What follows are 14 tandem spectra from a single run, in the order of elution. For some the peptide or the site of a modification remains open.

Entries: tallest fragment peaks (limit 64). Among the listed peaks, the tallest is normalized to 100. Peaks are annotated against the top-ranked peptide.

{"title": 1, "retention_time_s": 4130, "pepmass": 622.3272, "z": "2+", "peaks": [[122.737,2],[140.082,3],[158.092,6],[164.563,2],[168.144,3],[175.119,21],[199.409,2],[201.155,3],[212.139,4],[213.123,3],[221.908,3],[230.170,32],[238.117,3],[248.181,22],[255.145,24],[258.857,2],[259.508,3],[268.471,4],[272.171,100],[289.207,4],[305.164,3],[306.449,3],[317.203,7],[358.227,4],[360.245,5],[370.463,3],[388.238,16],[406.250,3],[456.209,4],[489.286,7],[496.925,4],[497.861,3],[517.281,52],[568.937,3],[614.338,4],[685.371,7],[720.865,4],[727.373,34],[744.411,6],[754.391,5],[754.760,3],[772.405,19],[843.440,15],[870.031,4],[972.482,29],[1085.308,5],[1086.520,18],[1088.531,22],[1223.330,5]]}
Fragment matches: [(158.09, "y1-NH3"), (175.12, "y1"), (230.17, "whole tag"), (255.15, "y2-NH3"), (272.17, "y2"), (289.21, "a1"), (317.20, "b1"), (360.25, "a2"), (388.24, "b2"), (456.21, "int PASAE"), (489.29, "a3"), (517.28, "b3"), (614.34, "b4"), (685.37, "b5"), (727.37, "y7"), (744.41, "a6"), (754.39, "b6-H2O"), (772.41, "b6"), (843.44, "b7"), (972.48, "b8")]
Proposed sequence: (tmt)-SAQ(deam)PASAEPR
Conf.: 0.99
Precursor mass error: -0.7 ppm; Share of listed intensity explained: 73%; Backbone bonds with an ion: 9 of 9; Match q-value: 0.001

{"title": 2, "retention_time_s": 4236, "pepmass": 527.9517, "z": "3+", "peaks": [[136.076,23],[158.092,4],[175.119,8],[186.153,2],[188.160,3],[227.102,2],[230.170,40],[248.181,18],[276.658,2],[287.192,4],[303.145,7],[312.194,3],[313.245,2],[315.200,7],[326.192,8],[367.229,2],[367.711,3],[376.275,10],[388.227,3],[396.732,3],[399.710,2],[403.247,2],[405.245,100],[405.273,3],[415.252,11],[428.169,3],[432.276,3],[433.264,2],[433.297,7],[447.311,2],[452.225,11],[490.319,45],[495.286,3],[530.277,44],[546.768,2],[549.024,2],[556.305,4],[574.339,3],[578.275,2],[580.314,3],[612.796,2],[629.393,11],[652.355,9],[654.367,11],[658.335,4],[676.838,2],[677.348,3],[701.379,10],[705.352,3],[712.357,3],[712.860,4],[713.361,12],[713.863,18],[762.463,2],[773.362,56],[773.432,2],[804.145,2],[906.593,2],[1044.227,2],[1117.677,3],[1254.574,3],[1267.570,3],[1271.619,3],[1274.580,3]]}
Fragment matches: [(136.08, "immonium Y"), (230.17, "whole tag"), (287.19, "b1"), (315.20, "y4-NH3++"), (376.28, "y1"), (396.73, "y5-NH3++"), (405.25, "y5++"), (415.25, "b2"), (433.30, "y2"), (490.32, "y3"), (530.28, "b3"), (546.77, "b7++"), (629.39, "y4-NH3"), (658.34, "b4"), (773.36, "b5")]
Proposed sequence: (tmt)-GQN(deam)QDYRGGK(tmt)
Conf.: 0.98
Precursor mass error: +1.3 ppm; Share of listed intensity explained: 63%; Backbone bonds with an ion: 8 of 9; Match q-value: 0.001

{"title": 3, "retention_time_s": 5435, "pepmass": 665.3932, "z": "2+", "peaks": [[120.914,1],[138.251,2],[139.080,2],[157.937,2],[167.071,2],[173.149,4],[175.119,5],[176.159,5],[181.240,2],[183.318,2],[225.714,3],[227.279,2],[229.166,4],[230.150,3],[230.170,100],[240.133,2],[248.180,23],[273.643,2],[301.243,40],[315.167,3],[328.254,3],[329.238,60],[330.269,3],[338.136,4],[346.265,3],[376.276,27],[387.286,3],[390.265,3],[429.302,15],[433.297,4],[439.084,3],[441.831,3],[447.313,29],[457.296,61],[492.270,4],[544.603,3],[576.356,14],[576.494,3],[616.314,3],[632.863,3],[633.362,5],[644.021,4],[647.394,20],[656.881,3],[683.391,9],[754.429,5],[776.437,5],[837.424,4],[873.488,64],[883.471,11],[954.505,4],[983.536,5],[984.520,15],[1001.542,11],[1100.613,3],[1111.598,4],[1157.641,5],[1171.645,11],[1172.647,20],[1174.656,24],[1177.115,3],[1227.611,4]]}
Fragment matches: [(230.17, "whole tag"), (301.24, "a1"), (329.24, "b1"), (376.28, "y1"), (429.30, "a2"), (447.31, "y2"), (457.30, "b2"), (492.27, "y7-H2O++"), (576.36, "y3"), (647.39, "y4"), (656.88, "precursor-NH3++"), (683.39, "b4"), (754.43, "b5"), (776.44, "y5"), (873.49, "y6"), (883.47, "b6"), (954.51, "b7"), (983.54, "y7-H2O"), (984.52, "y7-NH3"), (1001.54, "y7")]
Proposed sequence: (tmt)-VQPEAQ(deam)AK(tmt)
Conf.: 0.99
Precursor mass error: +1.0 ppm; Share of listed intensity explained: 72%; Backbone bonds with an ion: 7 of 7; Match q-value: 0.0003

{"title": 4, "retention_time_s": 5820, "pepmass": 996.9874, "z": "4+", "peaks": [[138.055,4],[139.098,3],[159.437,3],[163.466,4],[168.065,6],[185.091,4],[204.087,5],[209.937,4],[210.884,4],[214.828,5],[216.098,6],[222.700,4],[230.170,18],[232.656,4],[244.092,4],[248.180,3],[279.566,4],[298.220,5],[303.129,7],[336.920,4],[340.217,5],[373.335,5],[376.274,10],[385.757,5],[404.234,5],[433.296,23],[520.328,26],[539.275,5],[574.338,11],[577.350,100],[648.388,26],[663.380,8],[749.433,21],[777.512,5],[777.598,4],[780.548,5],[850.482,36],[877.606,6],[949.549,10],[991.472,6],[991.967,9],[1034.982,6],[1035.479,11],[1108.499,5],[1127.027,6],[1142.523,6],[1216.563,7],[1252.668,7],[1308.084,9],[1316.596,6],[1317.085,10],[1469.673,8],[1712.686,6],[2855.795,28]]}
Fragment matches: [(216.10, "int SQ"), (230.17, "whole tag"), (303.13, "int SSQ"), (376.27, "y1"), (404.23, "b2"), (433.30, "y2"), (520.33, "y3"), (574.34, "b4"), (577.35, "y4"), (648.39, "y5"), (749.43, "y6"), (850.48, "y7"), (949.55, "y8"), (991.47, "b18++"), (991.97, "precursor-NH3++++"), (1034.98, "b19++"), (1035.48, "b19++ iso1"), (1142.52, "b21++"), (1308.08, "b25-NH3++"), (1316.60, "b25++")]
Proposed sequence: (tmt)-SSGISSQNSSTSDGDRSVSSQSSSSVSSQVTTAGSGK(tmt) at M+3
Conf.: 0.85
Lower-ranked matches: something else (prob. 0.15)
Share of listed intensity explained: 64%; Backbone bonds with an ion: 14 of 36; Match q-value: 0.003

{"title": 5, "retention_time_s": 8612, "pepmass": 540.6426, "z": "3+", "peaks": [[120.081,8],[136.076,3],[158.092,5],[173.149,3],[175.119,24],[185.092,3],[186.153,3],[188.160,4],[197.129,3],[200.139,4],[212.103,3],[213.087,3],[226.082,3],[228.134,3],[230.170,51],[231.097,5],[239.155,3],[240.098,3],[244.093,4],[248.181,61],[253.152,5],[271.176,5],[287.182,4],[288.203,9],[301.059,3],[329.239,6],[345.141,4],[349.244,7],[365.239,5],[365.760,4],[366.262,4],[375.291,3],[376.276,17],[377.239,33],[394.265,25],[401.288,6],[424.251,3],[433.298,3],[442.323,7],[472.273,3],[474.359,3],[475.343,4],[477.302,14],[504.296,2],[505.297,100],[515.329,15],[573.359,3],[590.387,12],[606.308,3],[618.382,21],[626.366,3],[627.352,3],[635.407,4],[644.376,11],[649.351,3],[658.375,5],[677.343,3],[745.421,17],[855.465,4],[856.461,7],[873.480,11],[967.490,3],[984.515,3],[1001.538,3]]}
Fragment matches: [(120.08, "immonium F"), (158.09, "y1-NH3"), (175.12, "y1"), (200.14, "int NI-CO"), (213.09, "int TE-H2O"), (226.08, "int EN-H2O"), (228.13, "int NI"), (230.17, "whole tag"), (231.10, "int TE"), (244.09, "int EN"), (271.18, "y2-NH3"), (288.20, "y2"), (345.14, "int TEN"), (349.24, "a1"), (377.24, "b1"), (401.29, "y3"), (477.30, "a2"), (505.30, "b2"), (515.33, "y4"), (590.39, "a3"), (618.38, "b3"), (626.37, "y5-H2O"), (627.35, "y5-NH3"), (644.38, "y5"), (745.42, "y6"), (855.47, "y7-H2O"), (856.46, "y7-NH3"), (873.48, "y7"), (984.52, "y8-NH3"), (1001.54, "y8")]
Proposed sequence: (tmt)-FQIQQTENIIR at M+1
Conf.: 0.99
Share of listed intensity explained: 65%; Backbone bonds with an ion: 10 of 10; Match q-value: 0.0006

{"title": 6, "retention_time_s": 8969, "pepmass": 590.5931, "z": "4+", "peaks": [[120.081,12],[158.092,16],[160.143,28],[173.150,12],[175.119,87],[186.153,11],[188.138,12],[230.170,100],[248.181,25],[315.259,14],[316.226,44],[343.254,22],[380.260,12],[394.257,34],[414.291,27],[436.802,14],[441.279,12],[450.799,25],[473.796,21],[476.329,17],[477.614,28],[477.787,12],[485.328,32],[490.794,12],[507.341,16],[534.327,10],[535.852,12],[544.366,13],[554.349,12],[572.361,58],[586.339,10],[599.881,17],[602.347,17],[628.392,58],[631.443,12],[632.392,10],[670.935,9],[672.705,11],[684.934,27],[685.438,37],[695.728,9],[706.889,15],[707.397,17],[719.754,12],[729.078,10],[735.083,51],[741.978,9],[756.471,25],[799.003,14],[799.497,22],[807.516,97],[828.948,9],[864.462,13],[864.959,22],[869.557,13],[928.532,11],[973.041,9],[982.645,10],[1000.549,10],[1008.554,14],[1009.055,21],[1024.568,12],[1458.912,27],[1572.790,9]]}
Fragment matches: [(158.09, "y1-NH3"), (175.12, "y1"), (230.17, "whole tag"), (315.26, "a1"), (316.23, "y3++"), (343.25, "b1"), (414.29, "b2"), (473.80, "y6++"), (477.61, "y10+++"), (485.33, "b3"), (544.37, "a4"), (554.35, "b4-H2O"), (572.36, "b4"), (602.35, "y8++"), (631.44, "y3"), (672.71, "y16+++"), (685.44, "b5"), (695.73, "b15+++"), (706.89, "b11++"), (707.40, "y10-NH3++"), (828.95, "y12-NH3++"), (864.46, "b14++"), (864.96, "b14++ iso1"), (928.53, "b7"), (973.04, "y15++"), (1008.55, "y16++"), (1009.06, "y16++ iso1")]
Proposed sequence: (tmt)-LAASLNEARQELSDK(tmt)VR at M+1
Conf.: 0.99
Share of listed intensity explained: 49%; Backbone bonds with an ion: 11 of 16; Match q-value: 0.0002

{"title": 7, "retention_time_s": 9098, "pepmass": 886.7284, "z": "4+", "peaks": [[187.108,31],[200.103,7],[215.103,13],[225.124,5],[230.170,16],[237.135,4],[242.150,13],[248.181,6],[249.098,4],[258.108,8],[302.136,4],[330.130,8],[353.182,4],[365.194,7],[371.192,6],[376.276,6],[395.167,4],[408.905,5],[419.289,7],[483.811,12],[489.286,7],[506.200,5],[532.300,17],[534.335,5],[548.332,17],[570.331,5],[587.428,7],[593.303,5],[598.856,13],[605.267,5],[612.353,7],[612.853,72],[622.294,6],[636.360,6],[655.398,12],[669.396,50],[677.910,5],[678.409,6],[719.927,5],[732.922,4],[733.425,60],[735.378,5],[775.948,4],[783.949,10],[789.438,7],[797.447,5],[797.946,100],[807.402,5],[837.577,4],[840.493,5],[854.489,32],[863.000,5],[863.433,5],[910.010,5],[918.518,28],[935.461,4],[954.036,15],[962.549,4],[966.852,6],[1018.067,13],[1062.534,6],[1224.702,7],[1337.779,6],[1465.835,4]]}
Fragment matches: [(187.11, "y2-H2O"), (200.10, "int QA"), (215.10, "int DV"), (230.17, "whole tag"), (237.14, "int HV"), (242.15, "int IQ"), (258.11, "int QE"), (302.14, "y3-H2O"), (330.13, "int DVD"), (353.18, "int EIQ-H2O"), (365.19, "int QHV"), (371.19, "int EIQ"), (395.17, "int EQH"), (408.91, "b6+++"), (419.29, "b3++"), (483.81, "b4++"), (489.29, "b8+++"), (532.30, "b9+++"), (548.33, "b5++"), (587.43, "b1"), (612.85, "b6++"), (636.36, "b12+++"), (669.40, "b7++"), (733.43, "b8++"), (789.44, "b9-NH3++"), (797.95, "b9++"), (837.58, "b3"), (854.49, "b10++"), (910.01, "b11-NH3++"), (918.52, "b11++"), (954.04, "b12++"), (1018.07, "b13++"), (1224.70, "b6"), (1337.78, "b7"), (1465.84, "b8")]
Proposed sequence: (tmt)-K(tmt)LHEEEIQELQAQIQEQHVQIDVDVS
Conf.: 0.90
Precursor mass error: +6.3 ppm; Share of listed intensity explained: 78%; Backbone bonds with an ion: 12 of 25; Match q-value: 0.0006; Termini: one end was not made by the enzyme

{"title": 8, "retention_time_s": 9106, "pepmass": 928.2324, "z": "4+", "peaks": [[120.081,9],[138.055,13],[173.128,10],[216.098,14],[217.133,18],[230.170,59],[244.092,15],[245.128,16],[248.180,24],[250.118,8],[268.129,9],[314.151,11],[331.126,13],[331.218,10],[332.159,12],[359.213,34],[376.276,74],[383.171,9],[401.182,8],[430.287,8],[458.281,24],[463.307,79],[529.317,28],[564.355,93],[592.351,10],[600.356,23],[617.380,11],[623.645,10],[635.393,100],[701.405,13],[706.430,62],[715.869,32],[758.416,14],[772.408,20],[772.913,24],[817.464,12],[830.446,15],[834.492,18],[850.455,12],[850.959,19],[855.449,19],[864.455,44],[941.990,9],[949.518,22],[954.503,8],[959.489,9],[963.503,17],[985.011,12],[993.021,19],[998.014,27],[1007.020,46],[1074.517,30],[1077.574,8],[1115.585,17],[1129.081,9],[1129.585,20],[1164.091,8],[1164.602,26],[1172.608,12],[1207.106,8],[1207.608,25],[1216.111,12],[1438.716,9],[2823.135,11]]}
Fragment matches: [(120.08, "immonium F"), (216.10, "int SQ"), (217.13, "int PF-CO"), (230.17, "whole tag"), (244.09, "int QD"), (245.13, "int PF"), (314.15, "int SPF-H2O"), (331.13, "int SQD"), (331.22, "a1"), (332.16, "int SPF"), (359.21, "b1"), (376.28, "y1"), (430.29, "a2"), (458.28, "b2"), (463.31, "y2"), (529.32, "b3"), (564.36, "y3"), (600.36, "b4"), (617.38, "y4-H2O"), (635.39, "y4"), (701.41, "b5"), (706.43, "y5"), (715.87, "b11++"), (772.41, "b12++"), (772.91, "b12++ iso1"), (817.46, "y6-NH3"), (830.45, "b6"), (834.49, "y6"), (855.45, "b14-H2O++"), (864.46, "b14++"), (949.52, "y7"), (954.50, "b16-H2O++"), (959.49, "b7"), (963.50, "b16++"), (998.01, "b17-H2O++"), (1007.02, "b17++"), (1074.52, "b8"), (1077.57, "y8"), (1129.08, "b19++"), (1129.59, "b19++ iso1"), (1164.09, "b20-NH3++"), (1164.60, "y9"), (1172.61, "b20++"), (1207.11, "b21-H2O++"), (1207.61, "b21-NH3++"), (1216.11, "b21++")]
Proposed sequence: (tmt)-EVAATEEDVTRLPSPTSPFSSLSQDQAATSK(tmt) at M+2
Conf.: 0.99
Share of listed intensity explained: 84%; Backbone bonds with an ion: 25 of 30; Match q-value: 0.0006

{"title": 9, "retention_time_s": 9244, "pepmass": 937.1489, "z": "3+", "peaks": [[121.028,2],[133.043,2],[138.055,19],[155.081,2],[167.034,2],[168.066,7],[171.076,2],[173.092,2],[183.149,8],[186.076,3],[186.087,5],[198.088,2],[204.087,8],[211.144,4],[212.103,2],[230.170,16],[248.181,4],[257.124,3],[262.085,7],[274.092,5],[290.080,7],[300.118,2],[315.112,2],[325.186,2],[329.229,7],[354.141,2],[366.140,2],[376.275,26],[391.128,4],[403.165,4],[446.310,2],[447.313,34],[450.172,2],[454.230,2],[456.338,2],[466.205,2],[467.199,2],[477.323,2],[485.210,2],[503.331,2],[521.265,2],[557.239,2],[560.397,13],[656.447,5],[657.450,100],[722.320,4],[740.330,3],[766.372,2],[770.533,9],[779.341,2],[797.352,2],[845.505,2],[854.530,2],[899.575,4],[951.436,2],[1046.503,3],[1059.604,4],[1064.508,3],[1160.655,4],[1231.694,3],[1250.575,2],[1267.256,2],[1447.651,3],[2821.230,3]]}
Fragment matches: [(133.04, "immonium C(cam)"), (155.08, "int GP"), (173.09, "int AT"), (183.15, "int LP-CO"), (186.09, "b2"), (211.14, "int LP"), (212.10, "int GGP"), (230.17, "whole tag"), (257.12, "b3"), (262.09, "int TC(cam)"), (290.08, "int C(cam)E"), (325.19, "int GPGL"), (329.23, "y4++"), (354.14, "b5-NH3"), (376.28, "y1"), (391.13, "int TC(cam)E"), (403.17, "int C(cam)EL"), (447.31, "y2"), (454.23, "int PGLGE"), (467.20, "b7-H2O"), (485.21, "b7"), (560.40, "y3"), (657.45, "y4"), (722.32, "b10-H2O"), (740.33, "b10"), (770.53, "y5"), (779.34, "b11-H2O"), (797.35, "b11"), (899.58, "y6"), (951.44, "b13"), (1046.50, "b14-H2O"), (1059.60, "y7"), (1064.51, "b14"), (1160.66, "y8"), (1231.69, "y9"), (1250.58, "b16"), (1447.65, "b19-H2O")]
Proposed sequence: GQAGGGGPGTGPGLGEAGSLATC(cam)ELPLAK(tmt)
Conf.: 0.99
Precursor mass error: -1.1 ppm; Share of listed intensity explained: 77%; Backbone bonds with an ion: 17 of 28; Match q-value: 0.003

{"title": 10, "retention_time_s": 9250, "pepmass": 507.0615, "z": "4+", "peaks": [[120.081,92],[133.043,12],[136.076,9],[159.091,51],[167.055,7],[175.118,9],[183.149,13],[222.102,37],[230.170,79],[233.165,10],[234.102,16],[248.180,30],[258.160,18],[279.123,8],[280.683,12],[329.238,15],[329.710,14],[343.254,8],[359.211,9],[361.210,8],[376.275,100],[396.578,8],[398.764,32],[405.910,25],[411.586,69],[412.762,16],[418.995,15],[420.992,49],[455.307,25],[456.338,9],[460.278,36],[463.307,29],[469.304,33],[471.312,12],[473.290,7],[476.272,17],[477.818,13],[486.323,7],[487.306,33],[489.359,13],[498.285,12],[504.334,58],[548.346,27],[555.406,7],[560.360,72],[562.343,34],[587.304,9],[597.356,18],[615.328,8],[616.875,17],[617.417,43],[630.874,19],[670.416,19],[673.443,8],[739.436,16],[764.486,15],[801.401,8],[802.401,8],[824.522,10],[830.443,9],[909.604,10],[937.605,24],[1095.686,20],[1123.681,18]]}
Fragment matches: [(120.08, "immonium F"), (159.09, "immonium W"), (230.17, "whole tag"), (258.16, "b2++"), (359.21, "b1"), (376.28, "y1"), (412.76, "b5++"), (469.30, "b6++"), (486.32, "y2-H2O"), (487.31, "y2-NH3"), (498.29, "b2-NH3"), (504.33, "y2"), (562.34, "b7++"), (597.36, "b3-NH3"), (617.42, "y3"), (630.87, "b8++"), (764.49, "y4"), (824.52, "b5"), (909.60, "a6"), (937.61, "b6"), (1095.69, "a7"), (1123.68, "b7")]
Proposed sequence: (tmt)-ERVPILWHFLQK(tmt) at M+1
Conf.: 0.99
Share of listed intensity explained: 48%; Backbone bonds with an ion: 9 of 11; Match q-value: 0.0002

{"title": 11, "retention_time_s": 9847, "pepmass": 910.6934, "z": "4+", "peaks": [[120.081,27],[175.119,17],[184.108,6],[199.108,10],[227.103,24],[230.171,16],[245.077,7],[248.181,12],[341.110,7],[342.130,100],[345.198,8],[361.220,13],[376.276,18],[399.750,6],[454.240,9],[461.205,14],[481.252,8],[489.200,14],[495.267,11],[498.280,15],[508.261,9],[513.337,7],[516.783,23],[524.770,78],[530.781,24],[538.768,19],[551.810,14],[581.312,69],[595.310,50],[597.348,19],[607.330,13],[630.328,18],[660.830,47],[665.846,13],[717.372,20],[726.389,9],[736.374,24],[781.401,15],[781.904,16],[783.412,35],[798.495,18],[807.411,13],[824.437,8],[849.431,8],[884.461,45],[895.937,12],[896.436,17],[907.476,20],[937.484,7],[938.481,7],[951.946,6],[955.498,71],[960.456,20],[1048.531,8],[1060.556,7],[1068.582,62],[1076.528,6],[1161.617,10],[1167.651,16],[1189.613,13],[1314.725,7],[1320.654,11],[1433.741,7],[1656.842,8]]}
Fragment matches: [(120.08, "immonium F"), (175.12, "y1"), (230.17, "whole tag"), (342.13, "int DEP"), (345.20, "b1"), (361.22, "y3"), (481.25, "y4-NH3"), (489.20, "int PEDF"), (498.28, "y4"), (508.26, "b2"), (597.35, "y5"), (607.33, "b3"), (726.39, "y6"), (736.37, "b4"), (783.41, "y7"), (807.41, "b5"), (884.46, "y8"), (937.48, "y9-H2O"), (938.48, "y9-H2O iso1"), (955.50, "y9"), (1068.58, "y10"), (1076.53, "b7-CH4SO"), (1167.65, "y11"), (1189.61, "b8-CH4SO"), (1314.73, "y12"), (1320.65, "b9-CH4SO"), (1433.74, "b10-CH4SO")]
Proposed sequence: (tmt)-DYVEAM(ox)WLMLQNDEPEDFVIATGEVHSVR at M+1
Conf.: 0.70
Lower-ranked matches: (tmt)-DYVEAMWLM(ox)LQNDEPEDFVIATGEVHSVR at M+1 (prob. 0.20)
These differ only in where the modification sits.

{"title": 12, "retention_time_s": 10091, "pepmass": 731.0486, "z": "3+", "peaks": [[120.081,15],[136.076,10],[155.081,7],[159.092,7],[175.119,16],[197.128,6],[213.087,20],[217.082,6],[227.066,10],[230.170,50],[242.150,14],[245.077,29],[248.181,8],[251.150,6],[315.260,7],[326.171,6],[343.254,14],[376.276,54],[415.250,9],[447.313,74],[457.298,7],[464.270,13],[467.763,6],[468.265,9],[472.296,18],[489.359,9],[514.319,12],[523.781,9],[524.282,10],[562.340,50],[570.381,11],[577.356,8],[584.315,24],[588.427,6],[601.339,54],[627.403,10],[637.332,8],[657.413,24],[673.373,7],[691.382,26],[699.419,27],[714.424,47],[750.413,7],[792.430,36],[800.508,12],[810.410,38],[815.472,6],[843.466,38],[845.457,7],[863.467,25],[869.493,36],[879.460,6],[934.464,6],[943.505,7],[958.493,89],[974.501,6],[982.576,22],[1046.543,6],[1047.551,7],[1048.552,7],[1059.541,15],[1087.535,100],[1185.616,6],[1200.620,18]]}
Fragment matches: [(217.08, "int ED-CO"), (227.07, "int ED-H2O"), (230.17, "whole tag"), (242.15, "int LQ"), (245.08, "int ED"), (315.26, "a1"), (343.25, "b1"), (376.28, "y1"), (447.31, "y2"), (472.30, "b2"), (562.34, "y3"), (601.34, "b3"), (673.37, "y4-H2O"), (691.38, "y4"), (714.42, "b4"), (792.43, "y5"), (815.47, "a5"), (843.47, "b5"), (845.46, "y6-H2O"), (863.47, "y6"), (958.49, "b6"), (974.50, "y7-NH3"), (1059.54, "a7"), (1087.54, "b7"), (1200.62, "b8")]
Proposed sequence: (tmt)-LEELEDELQATEDAK(tmt)
Conf.: 0.99
Precursor mass error: -3.2 ppm; Share of listed intensity explained: 63%; Backbone bonds with an ion: 14 of 14; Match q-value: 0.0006; Termini: one end was not made by the enzyme

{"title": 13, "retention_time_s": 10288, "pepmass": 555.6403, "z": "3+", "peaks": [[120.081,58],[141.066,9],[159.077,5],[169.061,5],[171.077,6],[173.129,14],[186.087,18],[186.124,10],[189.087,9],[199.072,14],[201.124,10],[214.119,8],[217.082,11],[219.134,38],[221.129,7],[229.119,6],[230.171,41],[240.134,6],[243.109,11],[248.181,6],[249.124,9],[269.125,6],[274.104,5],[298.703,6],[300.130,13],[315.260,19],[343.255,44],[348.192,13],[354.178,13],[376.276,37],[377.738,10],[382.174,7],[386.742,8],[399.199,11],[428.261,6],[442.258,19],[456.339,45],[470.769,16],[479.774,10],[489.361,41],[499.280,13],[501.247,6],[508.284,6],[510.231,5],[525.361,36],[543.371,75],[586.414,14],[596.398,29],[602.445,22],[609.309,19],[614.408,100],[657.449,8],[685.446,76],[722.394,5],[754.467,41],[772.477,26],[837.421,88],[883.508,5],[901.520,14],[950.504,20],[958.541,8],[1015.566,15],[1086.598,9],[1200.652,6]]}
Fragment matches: [(120.08, "immonium F"), (141.07, "int SA-H2O"), (159.08, "int SA"), (186.09, "int AN"), (186.12, "int NV-CO"), (189.09, "int SE-CO"), (199.07, "int SE-H2O"), (201.12, "y2-H2O"), (214.12, "int NV"), (217.08, "int SE"), (219.13, "y2"), (221.13, "int FT-CO"), (230.17, "whole tag"), (243.11, "int GAN"), (249.12, "int FT"), (274.10, "int SEG"), (300.13, "int GGAN"), (315.26, "a1"), (343.26, "b1"), (348.19, "y3-H2O"), (456.34, "b2"), (525.36, "b3-H2O"), (543.37, "b3"), (586.41, "a4"), (596.40, "b4-H2O"), (614.41, "b4"), (657.45, "a5"), (685.45, "b5"), (754.47, "b6-H2O"), (772.48, "b6"), (883.51, "b7-H2O"), (901.52, "b7"), (958.54, "b8"), (1015.57, "b9"), (1086.60, "b10"), (1200.65, "b11")]
Proposed sequence: (tmt)-IISAASEGGANVFTV
Conf.: 0.99
Precursor mass error: +0.4 ppm; Share of listed intensity explained: 67%; Backbone bonds with an ion: 12 of 14; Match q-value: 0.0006; Termini: one end was not made by the enzyme

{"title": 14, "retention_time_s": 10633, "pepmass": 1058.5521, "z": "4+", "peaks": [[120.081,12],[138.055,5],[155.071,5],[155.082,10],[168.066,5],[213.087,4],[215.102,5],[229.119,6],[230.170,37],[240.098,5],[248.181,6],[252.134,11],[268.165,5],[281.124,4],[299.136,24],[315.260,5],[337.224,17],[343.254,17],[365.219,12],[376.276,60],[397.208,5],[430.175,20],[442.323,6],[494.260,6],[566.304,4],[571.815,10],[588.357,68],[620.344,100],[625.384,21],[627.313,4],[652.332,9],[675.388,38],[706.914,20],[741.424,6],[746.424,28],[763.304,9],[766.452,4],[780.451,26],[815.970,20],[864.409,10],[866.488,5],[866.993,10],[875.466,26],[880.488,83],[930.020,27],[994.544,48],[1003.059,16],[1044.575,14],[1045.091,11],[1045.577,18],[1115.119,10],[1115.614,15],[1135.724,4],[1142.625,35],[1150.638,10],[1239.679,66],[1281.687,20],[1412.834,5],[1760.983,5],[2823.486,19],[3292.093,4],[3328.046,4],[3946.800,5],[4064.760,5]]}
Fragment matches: [(120.08, "immonium F"), (155.08, "int PG"), (213.09, "int DP"), (229.12, "int EV"), (230.17, "whole tag"), (252.13, "int PPG"), (268.17, "int PGI"), (281.12, "int PSN-H2O"), (299.14, "int PSN"), (315.26, "a1"), (343.25, "b1"), (365.22, "int PPGI"), (376.28, "y1"), (397.21, "int PGIE"), (430.18, "int PSNM"), (442.32, "b2"), (494.26, "int PPGIE"), (571.82, "y9++"), (588.36, "y3"), (620.34, "y10++"), (625.38, "b9++"), (675.39, "y4"), (706.91, "b10++"), (746.42, "y5"), (780.45, "b11++"), (815.97, "b12++"), (875.47, "y6"), (880.49, "b13++"), (930.02, "b14++"), (994.54, "b15++"), (1045.58, "y8"), (1115.12, "b17++"), (1115.61, "b17++ iso1"), (1135.72, "b8"), (1142.63, "y9"), (1150.64, "b18++"), (1239.68, "y10"), (1281.69, "b20++"), (1412.83, "b10")]
Proposed sequence: (tmt)-LVLNRNPVNYFAEVEQIAFDPSNMPPGIEASPDK(tmt) at M+1
Conf.: 0.75
Lower-ranked matches: (tmt)-LVLNRNPVNYFAEVEQIAFDPSN(deam)MPPGIEASPDK(tmt) (prob. 0.20)
Deamidation and a 13C precursor both add about 1 Da.

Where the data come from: Source species: Homo sapiens. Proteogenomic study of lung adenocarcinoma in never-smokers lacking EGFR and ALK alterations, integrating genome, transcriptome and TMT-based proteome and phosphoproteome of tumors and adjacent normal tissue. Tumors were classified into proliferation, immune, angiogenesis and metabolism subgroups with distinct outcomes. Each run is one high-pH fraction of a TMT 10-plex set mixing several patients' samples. Experimental condition: material: lung tissue; clinical group: never-smoker lung adenocarcinoma without EGFR or ALK alteration; extract: tryptic peptides, high-pH reversed-phase fraction, global proteome; fraction: 4. The protein sample was treated with trypsin for digestion. These are HCD spectra acquired on Q Exactive.